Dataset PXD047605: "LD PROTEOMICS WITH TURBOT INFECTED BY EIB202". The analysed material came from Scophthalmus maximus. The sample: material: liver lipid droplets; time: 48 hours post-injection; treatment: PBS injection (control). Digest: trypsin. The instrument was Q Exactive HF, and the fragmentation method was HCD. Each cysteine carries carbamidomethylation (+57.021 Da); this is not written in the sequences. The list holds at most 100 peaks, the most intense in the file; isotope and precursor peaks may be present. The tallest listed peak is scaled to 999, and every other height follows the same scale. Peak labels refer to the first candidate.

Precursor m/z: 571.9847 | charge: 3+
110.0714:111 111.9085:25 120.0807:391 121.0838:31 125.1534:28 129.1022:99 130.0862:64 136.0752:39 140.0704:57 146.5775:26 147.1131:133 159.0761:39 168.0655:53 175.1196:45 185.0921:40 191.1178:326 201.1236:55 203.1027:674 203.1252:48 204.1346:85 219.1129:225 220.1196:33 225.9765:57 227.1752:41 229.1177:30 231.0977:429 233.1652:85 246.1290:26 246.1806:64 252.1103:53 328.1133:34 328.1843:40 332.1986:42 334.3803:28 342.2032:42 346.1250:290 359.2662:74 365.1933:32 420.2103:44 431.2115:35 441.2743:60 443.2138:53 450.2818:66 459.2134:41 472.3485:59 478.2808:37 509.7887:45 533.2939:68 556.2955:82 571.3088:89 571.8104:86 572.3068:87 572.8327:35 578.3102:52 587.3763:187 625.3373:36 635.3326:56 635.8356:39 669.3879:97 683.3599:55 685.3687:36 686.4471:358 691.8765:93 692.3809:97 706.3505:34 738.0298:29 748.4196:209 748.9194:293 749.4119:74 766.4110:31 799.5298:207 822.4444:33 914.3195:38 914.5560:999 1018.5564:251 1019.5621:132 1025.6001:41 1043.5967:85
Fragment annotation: immonium H at 110.0714; immonium F at 120.0807; immonium F isotope at 121.0838; y1-H2O at 129.1022; y1-NH3 at 130.0862; y1 at 147.1131; a2 at 191.1178; y2 at 204.1346; b2 at 219.1129; b3 at 332.1986; int(LNH) at 365.1933; y4 at 420.2103; int(LLNH) at 478.2808; y9²⁺ at 509.7887; y5 at 533.2939; y10²⁺ at 578.3102; y11²⁺ at 635.3326; y11²⁺ isotope at 635.8356; y12-NH3²⁺ at 683.3599; y12²⁺ at 691.8765; y12²⁺ isotope at 692.3809; y13²⁺ at 748.4196; y13²⁺ isotope at 748.9194; y9 at 1018.5564; y9 isotope at 1019.5621
Potential peptides:
- AFLLNHPFLQLTDGK (99%)
Chemical formula: C81H124N20O21
Explained intensity: 36%
Measured neutral mass: 1712.932 Da
Residues the ladder does not order: A1-F2, P7-Q10, T12-D13
Apparently also in the isolation window: TEDLVDILVK, charge 2, m/z 572.83; its peaks: b2 at 231.0977; y2 at 246.1806; b3 at 346.1250; y3 at 359.2662; y4 at 472.3485; y5 at 587.3763; y6 at 686.4471; y7 at 799.5298; y8 at 914.5560; y9 at 1043.5967